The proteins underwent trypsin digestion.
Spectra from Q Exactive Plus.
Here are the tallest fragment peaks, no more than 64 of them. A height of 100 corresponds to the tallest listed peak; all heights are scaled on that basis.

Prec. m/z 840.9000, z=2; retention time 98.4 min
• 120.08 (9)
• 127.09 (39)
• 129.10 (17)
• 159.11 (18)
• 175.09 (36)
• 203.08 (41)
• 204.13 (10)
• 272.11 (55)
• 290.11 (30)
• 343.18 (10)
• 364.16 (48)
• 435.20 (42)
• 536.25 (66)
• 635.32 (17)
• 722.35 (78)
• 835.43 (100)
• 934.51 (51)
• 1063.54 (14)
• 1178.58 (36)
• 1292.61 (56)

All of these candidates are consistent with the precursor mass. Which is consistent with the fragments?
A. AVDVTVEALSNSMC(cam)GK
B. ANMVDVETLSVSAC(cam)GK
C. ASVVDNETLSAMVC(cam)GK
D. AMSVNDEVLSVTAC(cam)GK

Candidate D. Matched ions (b and y): 2 for A, 3 for B, 2 for C and 13 for D.

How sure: confident, 99%
Fragment matches:
y2: 204.13
y3: 364.16
y4: 435.20
y5: 536.25
y6: 635.32
y7: 722.35
y8: 835.43
y9: 934.51
y10: 1063.54
y11: 1178.58
y12: 1292.61
b2: 203.08
b3: 290.11
y1-H2O: 129.10
b3-H2O: 272.11
a2: 175.09